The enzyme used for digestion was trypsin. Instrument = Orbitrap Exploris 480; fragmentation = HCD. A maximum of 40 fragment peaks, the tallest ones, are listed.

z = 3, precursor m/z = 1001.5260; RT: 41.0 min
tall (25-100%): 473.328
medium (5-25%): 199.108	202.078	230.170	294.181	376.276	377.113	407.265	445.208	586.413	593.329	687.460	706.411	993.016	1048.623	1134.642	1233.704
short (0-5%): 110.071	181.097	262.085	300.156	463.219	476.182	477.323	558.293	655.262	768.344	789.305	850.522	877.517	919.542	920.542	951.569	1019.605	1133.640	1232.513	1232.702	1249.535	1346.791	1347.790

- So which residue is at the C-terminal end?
  K (lysine).

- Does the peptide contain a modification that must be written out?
  Yes, the peptide has carbamidomethylation on C2 and a TMT 6/10/11-plex tag on K25.

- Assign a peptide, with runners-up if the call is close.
  TC(cam)DVETTITNNPPVIADLPTYTIPK(tmt)
Est. probability: 99%

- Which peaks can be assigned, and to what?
  376.276 y1 +K(tmt)
473.328 y2 +P
586.413 y3 +I
687.460 y4 +T
850.522 y5 +Y
951.569 y6 +T
1048.623 y7 +P
877.517 y14++
262.085 b2 +TC(cam)
377.113 b3 +D
476.182 b4 +V
1249.535 b11
789.305 b7-H2O
1232.513 b11-NH3
181.097 PT-H2O internal
199.108 PT internal
294.181 PPV internal
300.156 IAD internal
407.265 PPVI internal
463.219 PTYT internal
593.329 PPVIAD internal
230.170 tag ion

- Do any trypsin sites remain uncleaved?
  The peptide contains none.

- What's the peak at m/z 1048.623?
  The peak at m/z 1048.623 is y7: the last 7 residues (PTYTIPK), charge 1+.

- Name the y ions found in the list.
  y1, y2, y3, y4, y5, y6, y7 and y14.